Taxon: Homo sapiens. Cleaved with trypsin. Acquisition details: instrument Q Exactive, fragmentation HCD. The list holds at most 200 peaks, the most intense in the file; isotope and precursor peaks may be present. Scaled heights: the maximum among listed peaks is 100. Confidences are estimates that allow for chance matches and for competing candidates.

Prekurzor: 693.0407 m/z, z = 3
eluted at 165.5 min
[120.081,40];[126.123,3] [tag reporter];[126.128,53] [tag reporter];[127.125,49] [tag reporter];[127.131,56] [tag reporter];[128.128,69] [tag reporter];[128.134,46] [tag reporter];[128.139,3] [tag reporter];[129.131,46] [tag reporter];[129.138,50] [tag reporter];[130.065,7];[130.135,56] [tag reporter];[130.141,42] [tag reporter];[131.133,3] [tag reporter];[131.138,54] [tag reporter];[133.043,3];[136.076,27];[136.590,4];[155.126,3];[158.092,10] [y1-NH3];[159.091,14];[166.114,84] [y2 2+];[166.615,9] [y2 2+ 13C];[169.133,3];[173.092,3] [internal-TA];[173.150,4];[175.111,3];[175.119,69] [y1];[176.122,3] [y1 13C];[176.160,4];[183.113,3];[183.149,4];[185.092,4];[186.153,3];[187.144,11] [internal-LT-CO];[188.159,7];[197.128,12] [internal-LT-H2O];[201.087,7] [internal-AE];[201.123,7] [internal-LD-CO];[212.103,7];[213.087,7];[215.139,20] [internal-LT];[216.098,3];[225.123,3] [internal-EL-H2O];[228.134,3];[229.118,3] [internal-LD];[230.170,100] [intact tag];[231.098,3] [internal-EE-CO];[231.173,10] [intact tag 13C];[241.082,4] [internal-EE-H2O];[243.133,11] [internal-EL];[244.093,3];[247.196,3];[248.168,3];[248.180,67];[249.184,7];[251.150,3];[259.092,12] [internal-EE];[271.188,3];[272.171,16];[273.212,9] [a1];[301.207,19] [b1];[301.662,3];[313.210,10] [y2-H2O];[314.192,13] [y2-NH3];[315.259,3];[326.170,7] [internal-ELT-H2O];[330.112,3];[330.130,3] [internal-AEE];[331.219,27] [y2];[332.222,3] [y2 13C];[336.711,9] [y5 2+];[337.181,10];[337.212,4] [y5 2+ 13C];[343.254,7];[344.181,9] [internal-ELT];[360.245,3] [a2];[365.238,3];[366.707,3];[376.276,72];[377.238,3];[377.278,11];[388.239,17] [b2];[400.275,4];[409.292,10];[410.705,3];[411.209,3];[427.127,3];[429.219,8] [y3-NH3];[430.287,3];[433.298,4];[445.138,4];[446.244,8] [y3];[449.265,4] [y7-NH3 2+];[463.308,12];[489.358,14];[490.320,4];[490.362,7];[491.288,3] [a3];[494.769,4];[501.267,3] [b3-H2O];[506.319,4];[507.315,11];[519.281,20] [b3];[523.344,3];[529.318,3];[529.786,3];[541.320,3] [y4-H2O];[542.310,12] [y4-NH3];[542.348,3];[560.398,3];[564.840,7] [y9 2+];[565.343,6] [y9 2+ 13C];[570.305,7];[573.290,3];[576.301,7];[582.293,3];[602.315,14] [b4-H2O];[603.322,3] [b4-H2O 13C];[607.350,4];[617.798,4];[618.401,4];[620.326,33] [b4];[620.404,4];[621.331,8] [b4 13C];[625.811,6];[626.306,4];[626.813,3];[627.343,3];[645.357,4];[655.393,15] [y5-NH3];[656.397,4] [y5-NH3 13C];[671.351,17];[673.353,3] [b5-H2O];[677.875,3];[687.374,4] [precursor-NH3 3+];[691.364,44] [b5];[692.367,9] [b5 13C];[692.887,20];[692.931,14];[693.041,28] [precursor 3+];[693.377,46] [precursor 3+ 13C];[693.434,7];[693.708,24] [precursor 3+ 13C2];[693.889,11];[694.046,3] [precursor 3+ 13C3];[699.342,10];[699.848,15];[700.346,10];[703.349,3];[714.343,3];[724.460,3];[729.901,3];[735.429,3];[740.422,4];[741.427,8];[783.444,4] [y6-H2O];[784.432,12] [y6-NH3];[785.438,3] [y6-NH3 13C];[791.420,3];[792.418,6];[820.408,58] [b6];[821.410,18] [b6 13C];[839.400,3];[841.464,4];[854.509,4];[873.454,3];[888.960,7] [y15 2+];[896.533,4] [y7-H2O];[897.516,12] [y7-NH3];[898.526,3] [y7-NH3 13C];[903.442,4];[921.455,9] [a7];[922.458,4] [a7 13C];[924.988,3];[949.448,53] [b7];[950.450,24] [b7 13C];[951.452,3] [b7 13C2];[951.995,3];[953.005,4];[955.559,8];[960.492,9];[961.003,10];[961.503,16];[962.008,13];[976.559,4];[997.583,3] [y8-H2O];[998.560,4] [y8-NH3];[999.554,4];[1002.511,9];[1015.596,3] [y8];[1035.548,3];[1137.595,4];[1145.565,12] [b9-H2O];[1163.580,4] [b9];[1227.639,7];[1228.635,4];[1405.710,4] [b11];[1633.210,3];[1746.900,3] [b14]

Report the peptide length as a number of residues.
16 residues in total.

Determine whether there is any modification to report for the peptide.
Yes, this peptide has a TMT 6/10/11-plex tag on the N-terminus.

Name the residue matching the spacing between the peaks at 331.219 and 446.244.
gap=115.025; residue=aspartate (D); residue mass=115.027

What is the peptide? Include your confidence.
- (tmt)-ASMTAEELTLEILDRR - 99%

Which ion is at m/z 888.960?
That's y15 2+ at m/z 888.960, in other words the last 15 residues (SMTAEELTLEILDRR), charge 2+.

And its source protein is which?
Arf-GAP with Rho-GAP domain, ANK repeat and PH domain-containing protein 1 (ARAP1, Q96P48), residues 1195 to 1210.